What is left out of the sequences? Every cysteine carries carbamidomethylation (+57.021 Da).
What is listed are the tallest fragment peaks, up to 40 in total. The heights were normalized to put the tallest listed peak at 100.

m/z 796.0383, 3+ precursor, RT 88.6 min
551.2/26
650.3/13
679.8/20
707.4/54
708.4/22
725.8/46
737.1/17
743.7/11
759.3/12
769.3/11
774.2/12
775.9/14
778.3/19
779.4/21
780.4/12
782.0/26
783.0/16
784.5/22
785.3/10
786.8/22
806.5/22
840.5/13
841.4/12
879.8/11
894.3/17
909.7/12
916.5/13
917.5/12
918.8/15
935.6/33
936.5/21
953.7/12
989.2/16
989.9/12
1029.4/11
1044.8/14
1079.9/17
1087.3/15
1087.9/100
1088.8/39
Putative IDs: {"LVSSENFDDYMKEVGVGFATR + a sodium ion in place of a proton (+21.982 Da) (site open)": 0.40}
Observed mass: 2385.093 Da
Identified fragments:
551.2,y5
650.3,y6
707.4,y7
806.5,y8
935.6,y9
679.8,y12^2
737.1,y13^2
1087.9,y19^2
1029.4,b9
840.5,b14^2
759.3,b7-H2O
782.0,b13-H2O^2
708.4,y7 iso1
936.5,y9 iso1

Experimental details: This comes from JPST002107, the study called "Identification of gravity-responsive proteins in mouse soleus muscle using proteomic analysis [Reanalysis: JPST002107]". Material from Mus musculus was analysed. Recorded for this sample: strain: C57BL/6J; material: soleus muscle; treatment: hypergravity. Digestion was done with trypsin. Instrument for these spectra: LTQ Orbitrap Elite. The fragment scans are low resolution (about ±0.5 m/z).